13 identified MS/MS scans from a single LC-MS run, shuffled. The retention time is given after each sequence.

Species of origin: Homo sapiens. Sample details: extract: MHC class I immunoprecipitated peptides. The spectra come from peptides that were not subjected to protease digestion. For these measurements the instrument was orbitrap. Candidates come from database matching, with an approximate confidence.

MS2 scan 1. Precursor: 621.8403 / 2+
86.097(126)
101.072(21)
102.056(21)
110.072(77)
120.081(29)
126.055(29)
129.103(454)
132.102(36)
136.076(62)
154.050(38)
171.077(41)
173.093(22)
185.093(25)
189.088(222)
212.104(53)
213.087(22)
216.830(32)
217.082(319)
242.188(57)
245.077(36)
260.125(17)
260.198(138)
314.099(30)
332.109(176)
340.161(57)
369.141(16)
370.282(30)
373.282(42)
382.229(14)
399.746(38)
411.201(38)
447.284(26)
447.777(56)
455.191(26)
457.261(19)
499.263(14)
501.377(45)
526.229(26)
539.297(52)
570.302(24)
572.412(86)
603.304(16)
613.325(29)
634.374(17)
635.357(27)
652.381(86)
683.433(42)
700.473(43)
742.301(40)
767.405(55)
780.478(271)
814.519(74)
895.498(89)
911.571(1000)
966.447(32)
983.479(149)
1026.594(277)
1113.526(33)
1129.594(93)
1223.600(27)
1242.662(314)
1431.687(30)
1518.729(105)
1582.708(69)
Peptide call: SEDPNQAKLKI - very strong
Explained peaks: [(132.102, "y1"), (260.198, "y2"), (373.282, "y3"), (501.377, "y4"), (572.412, "y5"), (700.473, "y6"), (814.519, "y7"), (911.571, "y8"), (1026.594, "y9"), (217.082, "b2"), (332.109, "b3"), (742.301, "b7"), (983.479, "b9"), (242.188, "y2-H2O"), (447.777, "y8-NH3++"), (314.099, "b3-H2O"), (966.447, "b9-NH3"), (189.088, "a2"), (613.325, "precursor-NH3++"), (185.093, "internal DP-CO"), (212.104, "internal PN"), (213.087, "internal DP"), (245.077, "internal ED"), (340.161, "internal PNQ"), (370.282, "internal KLK"), (411.201, "internal PNQA"), (455.191, "internal DPNQ"), (539.297, "internal PNQAK"), (652.381, "internal PNQAKL"), (86.097, "imm L/I"), (101.072, "imm Q"), (102.056, "imm E")]
Retention time: 42.6 min

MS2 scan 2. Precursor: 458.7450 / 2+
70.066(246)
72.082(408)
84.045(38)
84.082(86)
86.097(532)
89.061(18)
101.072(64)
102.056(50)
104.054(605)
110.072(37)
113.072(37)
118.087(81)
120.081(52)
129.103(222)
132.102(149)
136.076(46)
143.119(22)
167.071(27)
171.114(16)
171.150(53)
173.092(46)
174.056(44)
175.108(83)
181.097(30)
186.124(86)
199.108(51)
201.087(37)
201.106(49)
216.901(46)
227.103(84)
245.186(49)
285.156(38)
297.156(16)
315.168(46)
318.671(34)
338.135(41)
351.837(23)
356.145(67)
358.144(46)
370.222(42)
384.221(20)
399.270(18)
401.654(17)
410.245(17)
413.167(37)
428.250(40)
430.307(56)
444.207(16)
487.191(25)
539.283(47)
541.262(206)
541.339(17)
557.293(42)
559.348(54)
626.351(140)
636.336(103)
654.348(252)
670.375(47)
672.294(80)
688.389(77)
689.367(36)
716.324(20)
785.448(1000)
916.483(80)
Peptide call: MPEEGKIL - very strong
Explained peaks: [(132.102, "y1"), (245.186, "y2"), (430.307, "y4"), (559.348, "y5"), (688.389, "y6"), (785.448, "y7"), (358.144, "b3"), (487.191, "b4"), (541.339, "y5-H2O"), (670.375, "y6-H2O"), (384.221, "y7-H2O++"), (201.106, "a2"), (916.483, "precursor"), (186.124, "internal GK"), (199.108, "internal PE-CO"), (227.103, "internal PE"), (297.156, "internal EGK-H2O"), (315.168, "internal EGK"), (338.135, "internal PEE-H2O"), (356.145, "internal PEE"), (413.167, "internal PEEG"), (428.250, "internal EGKI"), (444.207, "internal EEGK"), (541.262, "internal PEEGK"), (654.348, "internal PEEGKI"), (70.066, "imm P"), (84.045, "imm E-H2O"), (84.082, "imm K-NH3"), (86.097, "imm L/I"), (102.056, "imm E"), (104.054, "imm M")]
Retention time: 53.7 min

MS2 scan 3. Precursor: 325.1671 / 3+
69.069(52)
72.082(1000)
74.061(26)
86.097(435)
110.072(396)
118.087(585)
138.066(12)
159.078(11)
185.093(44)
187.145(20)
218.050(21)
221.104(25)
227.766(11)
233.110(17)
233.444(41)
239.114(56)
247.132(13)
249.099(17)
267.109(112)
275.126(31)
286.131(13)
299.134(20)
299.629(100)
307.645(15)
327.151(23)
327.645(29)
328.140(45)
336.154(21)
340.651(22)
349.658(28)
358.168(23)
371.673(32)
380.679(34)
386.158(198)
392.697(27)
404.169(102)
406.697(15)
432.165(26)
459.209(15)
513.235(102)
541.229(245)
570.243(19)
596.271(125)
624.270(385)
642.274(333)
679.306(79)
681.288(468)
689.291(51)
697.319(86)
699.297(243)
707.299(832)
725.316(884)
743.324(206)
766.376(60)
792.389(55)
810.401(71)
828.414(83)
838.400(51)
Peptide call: HEHHTTIV - very strong
Explained peaks: [(118.087, "y1"), (267.109, "b2"), (404.169, "b3"), (541.229, "b4"), (642.274, "b5"), (743.324, "b6"), (249.099, "b2-H2O"), (386.158, "b3-H2O"), (624.270, "b5-H2O"), (725.316, "b6-H2O"), (838.400, "b7-H2O"), (239.114, "a2"), (513.235, "a4"), (247.132, "internal HH-CO"), (275.126, "internal HH"), (72.082, "imm V"), (74.061, "imm T"), (86.097, "imm L/I"), (110.072, "imm H")]
Retention time: 18.7 min

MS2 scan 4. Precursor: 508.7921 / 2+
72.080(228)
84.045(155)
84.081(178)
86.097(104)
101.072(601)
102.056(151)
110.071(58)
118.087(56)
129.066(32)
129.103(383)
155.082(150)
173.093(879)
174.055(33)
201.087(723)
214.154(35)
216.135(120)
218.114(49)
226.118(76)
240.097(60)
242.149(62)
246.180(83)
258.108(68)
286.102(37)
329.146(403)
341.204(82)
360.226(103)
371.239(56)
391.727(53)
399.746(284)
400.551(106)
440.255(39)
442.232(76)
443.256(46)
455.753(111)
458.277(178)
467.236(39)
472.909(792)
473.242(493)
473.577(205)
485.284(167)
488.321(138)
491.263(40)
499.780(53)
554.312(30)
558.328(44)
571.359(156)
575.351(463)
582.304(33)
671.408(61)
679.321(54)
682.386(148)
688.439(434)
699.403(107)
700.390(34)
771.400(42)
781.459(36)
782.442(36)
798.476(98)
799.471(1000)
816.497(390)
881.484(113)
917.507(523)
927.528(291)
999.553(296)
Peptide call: AEQLSKNKV - very strong
Explained peaks: [(118.087, "y1"), (246.180, "y2"), (360.226, "y3"), (488.321, "y4"), (575.351, "y5"), (688.439, "y6"), (816.497, "y7"), (201.087, "b2"), (329.146, "b3"), (442.232, "b4"), (771.400, "b7"), (558.328, "y5-NH3"), (671.408, "y6-NH3"), (799.471, "y7-NH3"), (399.746, "y7-H2O++"), (927.528, "y8-H2O"), (881.484, "b8-H2O"), (173.093, "a2"), (214.154, "internal QL-CO"), (216.135, "internal SK"), (240.097, "internal EQ-H2O"), (242.149, "internal QL"), (258.108, "internal EQ"), (371.239, "internal KNK"), (458.277, "internal SKNK"), (72.080, "imm V"), (84.045, "imm E-H2O"), (84.081, "imm K-NH3"), (86.097, "imm L/I"), (101.072, "imm Q"), (102.056, "imm E")]
Retention time: 20.3 min

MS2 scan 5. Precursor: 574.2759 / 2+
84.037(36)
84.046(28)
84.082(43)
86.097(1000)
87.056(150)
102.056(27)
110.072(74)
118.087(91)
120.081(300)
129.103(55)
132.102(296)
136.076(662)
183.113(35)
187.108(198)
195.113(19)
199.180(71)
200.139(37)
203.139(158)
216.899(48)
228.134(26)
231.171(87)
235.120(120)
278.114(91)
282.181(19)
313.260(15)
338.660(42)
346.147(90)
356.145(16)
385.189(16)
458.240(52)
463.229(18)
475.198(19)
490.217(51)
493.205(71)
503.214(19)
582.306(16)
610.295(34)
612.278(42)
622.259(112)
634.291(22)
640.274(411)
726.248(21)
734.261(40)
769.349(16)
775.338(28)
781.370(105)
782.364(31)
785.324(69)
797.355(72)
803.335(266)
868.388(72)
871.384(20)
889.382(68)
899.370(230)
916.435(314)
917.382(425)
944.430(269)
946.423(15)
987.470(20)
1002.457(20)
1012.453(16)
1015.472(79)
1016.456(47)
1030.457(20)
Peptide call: HPEEFYNLV - very strong
Explained peaks: [(118.087, "y1"), (231.171, "y2"), (235.120, "b2"), (493.205, "b4"), (640.274, "b5"), (803.335, "b6"), (917.382, "b7"), (1030.457, "b8"), (346.147, "b3-H2O"), (475.198, "b4-H2O"), (622.259, "b5-H2O"), (785.324, "b6-H2O"), (899.370, "b7-H2O"), (1012.453, "b8-H2O"), (612.278, "a5"), (775.338, "a6"), (889.382, "a7"), (200.139, "internal NL-CO"), (228.134, "internal NL"), (278.114, "internal YN"), (356.145, "internal PEE"), (503.214, "internal PEEF"), (84.046, "imm E-H2O"), (86.097, "imm L/I"), (87.056, "imm N"), (102.056, "imm E"), (110.072, "imm H"), (120.081, "imm F"), (136.076, "imm Y")]
Retention time: 72.9 min

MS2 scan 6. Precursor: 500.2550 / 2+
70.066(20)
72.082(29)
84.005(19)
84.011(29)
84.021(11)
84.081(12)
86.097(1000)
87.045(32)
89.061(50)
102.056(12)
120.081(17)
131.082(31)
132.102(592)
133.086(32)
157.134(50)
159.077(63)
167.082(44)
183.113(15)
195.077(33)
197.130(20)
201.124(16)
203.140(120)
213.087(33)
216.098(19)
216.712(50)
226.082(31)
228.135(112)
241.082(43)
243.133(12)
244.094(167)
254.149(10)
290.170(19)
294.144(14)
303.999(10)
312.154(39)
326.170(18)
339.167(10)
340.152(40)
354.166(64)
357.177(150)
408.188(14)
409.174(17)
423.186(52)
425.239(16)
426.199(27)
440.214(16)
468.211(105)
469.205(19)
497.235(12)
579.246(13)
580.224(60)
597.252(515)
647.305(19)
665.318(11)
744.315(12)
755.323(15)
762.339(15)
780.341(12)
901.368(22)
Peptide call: (pyro)-QELNELSAI - very strong
Explained peaks: [(132.102, "y1"), (203.140, "y2"), (290.170, "y3"), (241.082, "b2"), (354.166, "b3"), (468.211, "b4"), (597.252, "b5"), (579.246, "b5-H2O"), (580.224, "b5-NH3"), (780.341, "b7-NH3"), (213.087, "a2"), (326.170, "a3"), (440.214, "a4"), (131.082, "internal SA-CO"), (159.077, "internal SA"), (183.113, "internal LS-H2O"), (201.124, "internal LS"), (216.098, "internal NE-CO"), (226.082, "internal NE-H2O"), (228.135, "internal LN"), (243.133, "internal EL"), (244.094, "internal NE"), (339.167, "internal ELN-H2O"), (357.177, "internal ELN"), (86.097, "imm L/I"), (102.056, "imm E")]
Retention time: 92.8 min

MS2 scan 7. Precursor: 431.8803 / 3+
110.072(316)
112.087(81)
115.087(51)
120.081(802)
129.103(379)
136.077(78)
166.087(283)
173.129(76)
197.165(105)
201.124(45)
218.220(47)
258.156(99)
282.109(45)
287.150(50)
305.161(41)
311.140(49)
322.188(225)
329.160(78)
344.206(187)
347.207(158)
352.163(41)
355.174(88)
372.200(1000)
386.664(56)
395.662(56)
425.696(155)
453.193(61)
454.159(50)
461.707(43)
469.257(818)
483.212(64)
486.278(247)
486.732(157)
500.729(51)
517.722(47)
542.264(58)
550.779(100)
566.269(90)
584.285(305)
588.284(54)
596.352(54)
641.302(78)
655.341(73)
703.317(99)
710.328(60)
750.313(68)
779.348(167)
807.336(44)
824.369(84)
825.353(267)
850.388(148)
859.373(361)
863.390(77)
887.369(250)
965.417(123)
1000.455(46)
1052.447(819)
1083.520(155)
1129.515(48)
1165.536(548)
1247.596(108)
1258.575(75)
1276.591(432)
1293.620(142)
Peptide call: KLSDFDREHF - very strong
Explained peaks: [(166.087, "y1"), (703.317, "y5"), (352.163, "y5++"), (850.388, "y6"), (425.696, "y6++"), (965.417, "y7"), (483.212, "y7++"), (1052.447, "y8"), (1165.536, "y9"), (517.722, "y8-H2O++"), (1293.620, "precursor"), (110.072, "imm H"), (112.087, "imm R-NH3"), (120.081, "imm F")]
Retention time: 47.5 min

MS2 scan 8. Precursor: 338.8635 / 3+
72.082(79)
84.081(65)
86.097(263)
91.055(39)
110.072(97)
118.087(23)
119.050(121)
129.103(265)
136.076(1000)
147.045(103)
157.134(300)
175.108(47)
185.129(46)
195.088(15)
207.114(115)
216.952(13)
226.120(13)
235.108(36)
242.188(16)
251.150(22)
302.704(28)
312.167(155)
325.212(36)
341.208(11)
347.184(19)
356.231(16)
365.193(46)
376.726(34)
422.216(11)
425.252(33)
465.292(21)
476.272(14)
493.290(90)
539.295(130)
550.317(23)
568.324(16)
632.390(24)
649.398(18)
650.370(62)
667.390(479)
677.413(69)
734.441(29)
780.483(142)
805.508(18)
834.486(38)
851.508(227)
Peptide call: YAIKNIHGV - very strong
Explained peaks: [(118.087, "y1"), (175.108, "y2"), (312.167, "y3"), (425.252, "y4"), (539.295, "y5"), (667.390, "y6"), (851.508, "y8"), (235.108, "b2"), (650.370, "y6-NH3"), (834.486, "y8-NH3"), (207.114, "a2"), (157.134, "internal AI-CO"), (185.129, "internal AI"), (195.088, "internal HG"), (242.188, "internal IK"), (251.150, "internal IH"), (356.231, "internal IKN"), (365.193, "internal NIH"), (422.216, "internal NIHG"), (493.290, "internal KNIH"), (72.082, "imm V"), (84.081, "imm K-NH3"), (86.097, "imm L/I"), (110.072, "imm H"), (136.076, "imm Y")]
Retention time: 43.8 min

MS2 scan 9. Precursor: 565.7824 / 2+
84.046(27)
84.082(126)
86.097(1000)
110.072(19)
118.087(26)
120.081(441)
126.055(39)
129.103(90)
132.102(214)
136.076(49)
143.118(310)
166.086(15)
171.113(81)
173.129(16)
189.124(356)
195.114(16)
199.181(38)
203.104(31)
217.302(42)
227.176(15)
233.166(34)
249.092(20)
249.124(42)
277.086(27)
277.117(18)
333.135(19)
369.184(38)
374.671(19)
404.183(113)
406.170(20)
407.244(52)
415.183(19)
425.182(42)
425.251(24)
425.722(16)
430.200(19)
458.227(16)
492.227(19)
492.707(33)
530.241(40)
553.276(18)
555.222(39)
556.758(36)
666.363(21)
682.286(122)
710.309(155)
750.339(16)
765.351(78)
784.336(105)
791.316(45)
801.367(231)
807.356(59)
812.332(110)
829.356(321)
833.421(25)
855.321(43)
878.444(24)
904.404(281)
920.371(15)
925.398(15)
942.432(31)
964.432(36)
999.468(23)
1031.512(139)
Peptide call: M(ox)EKYNFLGI - very strong
Explained peaks: [(132.102, "y1"), (189.124, "y2"), (277.086, "b2"), (682.286, "b5"), (829.356, "b6"), (415.183, "b6++"), (999.468, "b8"), (171.113, "y2-H2O"), (333.135, "b5-NH3++"), (812.332, "b6-NH3"), (878.444, "b7-CH4SO"), (249.092, "a2"), (801.367, "a6"), (425.182, "internal YNF"), (553.276, "internal KYNF"), (84.046, "imm E-H2O"), (84.082, "imm K-NH3"), (86.097, "imm L/I"), (120.081, "imm F"), (136.076, "imm Y")]
Retention time: 79.5 min

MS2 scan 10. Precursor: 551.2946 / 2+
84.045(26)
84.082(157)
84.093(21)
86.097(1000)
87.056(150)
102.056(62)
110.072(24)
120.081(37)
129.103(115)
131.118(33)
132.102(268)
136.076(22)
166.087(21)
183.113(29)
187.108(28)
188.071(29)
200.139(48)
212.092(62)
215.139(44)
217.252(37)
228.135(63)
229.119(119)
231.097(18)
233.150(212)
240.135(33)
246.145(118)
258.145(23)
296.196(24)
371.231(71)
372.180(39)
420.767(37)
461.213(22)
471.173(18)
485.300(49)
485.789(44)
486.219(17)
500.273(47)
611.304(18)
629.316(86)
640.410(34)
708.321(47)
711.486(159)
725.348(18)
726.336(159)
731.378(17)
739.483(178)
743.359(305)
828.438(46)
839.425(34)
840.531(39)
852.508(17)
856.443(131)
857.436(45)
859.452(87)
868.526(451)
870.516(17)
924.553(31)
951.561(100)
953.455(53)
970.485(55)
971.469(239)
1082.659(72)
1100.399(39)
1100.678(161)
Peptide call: KELEENLNI - very strong
Explained peaks: [(132.102, "y1"), (246.145, "y2"), (258.145, "b2"), (371.231, "b3"), (500.273, "b4"), (629.316, "b5"), (743.359, "b6"), (372.180, "b6++"), (856.443, "b7"), (970.485, "b8"), (228.135, "y2-H2O"), (229.119, "y2-NH3"), (240.135, "b2-H2O"), (611.304, "b5-H2O"), (725.348, "b6-H2O"), (726.336, "b6-NH3"), (953.455, "b8-NH3"), (486.219, "internal LEEN"), (84.045, "imm E-H2O"), (84.082, "imm K-NH3"), (86.097, "imm L/I"), (87.056, "imm N"), (102.056, "imm E")]
Retention time: 57.9 min

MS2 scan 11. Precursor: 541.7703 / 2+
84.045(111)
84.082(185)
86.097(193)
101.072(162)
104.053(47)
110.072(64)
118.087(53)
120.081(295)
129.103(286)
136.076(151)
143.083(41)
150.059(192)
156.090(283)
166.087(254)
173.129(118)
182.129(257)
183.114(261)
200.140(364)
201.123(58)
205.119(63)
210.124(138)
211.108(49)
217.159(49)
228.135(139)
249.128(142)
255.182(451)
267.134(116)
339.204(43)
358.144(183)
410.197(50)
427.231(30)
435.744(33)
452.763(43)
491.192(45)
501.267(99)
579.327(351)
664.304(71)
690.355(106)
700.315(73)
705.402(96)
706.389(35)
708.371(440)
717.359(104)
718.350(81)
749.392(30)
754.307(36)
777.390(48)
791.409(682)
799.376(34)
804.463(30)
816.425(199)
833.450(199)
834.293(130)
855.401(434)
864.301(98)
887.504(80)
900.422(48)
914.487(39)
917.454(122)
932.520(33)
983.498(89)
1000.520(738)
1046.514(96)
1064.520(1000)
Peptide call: QVM(ox)EGRVTF - very strong
Explained peaks: [(166.087, "y1"), (267.134, "y2"), (579.327, "y5"), (708.371, "y6"), (855.401, "y7"), (228.135, "b2"), (917.454, "b8"), (690.355, "y6-H2O"), (791.409, "y7-CH4SO"), (210.124, "b2-H2O"), (211.108, "b2-NH3"), (358.144, "b3-NH3"), (700.315, "b6-NH3"), (799.376, "b7-NH3"), (900.422, "b8-NH3"), (101.072, "a1"), (200.140, "a2"), (84.045, "imm E-H2O"), (104.053, "imm M"), (120.081, "imm F")]
Retention time: 48.7 min

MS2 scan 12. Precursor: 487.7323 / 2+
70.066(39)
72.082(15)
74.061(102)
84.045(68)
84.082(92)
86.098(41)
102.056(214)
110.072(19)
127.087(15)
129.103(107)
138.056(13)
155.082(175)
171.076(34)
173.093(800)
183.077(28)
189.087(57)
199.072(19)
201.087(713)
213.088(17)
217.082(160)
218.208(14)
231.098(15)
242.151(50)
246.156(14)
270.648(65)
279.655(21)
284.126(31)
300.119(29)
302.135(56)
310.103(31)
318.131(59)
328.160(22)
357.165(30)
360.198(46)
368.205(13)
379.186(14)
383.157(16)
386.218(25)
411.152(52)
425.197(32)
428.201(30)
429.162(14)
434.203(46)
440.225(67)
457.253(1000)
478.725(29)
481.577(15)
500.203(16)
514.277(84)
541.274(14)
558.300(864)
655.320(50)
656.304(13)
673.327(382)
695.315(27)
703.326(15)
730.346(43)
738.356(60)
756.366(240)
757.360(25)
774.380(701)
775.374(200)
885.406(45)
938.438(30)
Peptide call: AETDTPNRA - very strong
Explained peaks: [(246.156, "y2"), (360.198, "y3"), (457.253, "y4"), (558.300, "y5"), (279.655, "y5++"), (673.327, "y6"), (774.380, "y7"), (201.087, "b2"), (302.135, "b3"), (885.406, "b8"), (440.225, "y4-NH3"), (541.274, "y5-NH3"), (270.648, "y5-H2O++"), (655.320, "y6-H2O"), (656.304, "y6-NH3"), (328.160, "y6-H2O++"), (756.366, "y7-H2O"), (183.077, "b2-H2O"), (284.126, "b3-H2O"), (500.203, "b5-H2O"), (434.203, "b8-H2O++"), (173.093, "a2"), (478.725, "precursor-H2O++"), (189.087, "internal TD-CO"), (199.072, "internal TD-H2O"), (213.088, "internal ET-H2O"), (217.082, "internal TD"), (231.098, "internal ET"), (300.119, "internal TDT-H2O"), (318.131, "internal TDT"), (368.205, "internal PNR"), (70.066, "imm P"), (74.061, "imm T"), (84.045, "imm E-H2O"), (102.056, "imm E")]
Retention time: 17.1 min

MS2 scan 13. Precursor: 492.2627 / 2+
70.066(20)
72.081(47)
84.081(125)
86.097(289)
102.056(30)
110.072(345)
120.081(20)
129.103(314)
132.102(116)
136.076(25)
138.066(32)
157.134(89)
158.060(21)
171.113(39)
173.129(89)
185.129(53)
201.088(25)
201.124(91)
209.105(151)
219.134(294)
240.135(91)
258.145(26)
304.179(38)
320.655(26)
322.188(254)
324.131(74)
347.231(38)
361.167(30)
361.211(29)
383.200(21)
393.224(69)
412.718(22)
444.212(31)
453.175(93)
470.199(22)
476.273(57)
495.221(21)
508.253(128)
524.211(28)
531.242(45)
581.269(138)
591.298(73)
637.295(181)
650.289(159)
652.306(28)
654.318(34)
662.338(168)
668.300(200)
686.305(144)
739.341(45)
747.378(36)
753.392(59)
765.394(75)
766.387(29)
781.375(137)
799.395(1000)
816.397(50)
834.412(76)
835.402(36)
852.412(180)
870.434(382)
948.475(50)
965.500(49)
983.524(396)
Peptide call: LAHADEKSL - very strong
Explained peaks: [(132.102, "y1"), (219.134, "y2"), (347.231, "y3"), (476.273, "y4"), (591.298, "y5"), (662.338, "y6"), (799.395, "y7"), (870.434, "y8"), (185.129, "b2"), (322.188, "b3"), (393.224, "b4"), (508.253, "b5"), (637.295, "b6"), (765.394, "b7"), (383.200, "b7++"), (201.124, "y2-H2O"), (304.179, "b3-H2O"), (747.378, "b7-H2O"), (834.412, "b8-H2O"), (835.402, "b8-NH3"), (157.134, "a2"), (983.524, "precursor"), (209.105, "internal AH"), (240.135, "internal EK-H2O"), (258.145, "internal EK"), (324.131, "internal HAD"), (444.212, "internal ADEK"), (453.175, "internal HADE"), (84.081, "imm K-NH3"), (86.097, "imm L/I"), (102.056, "imm E"), (110.072, "imm H")]
Retention time: 26.8 min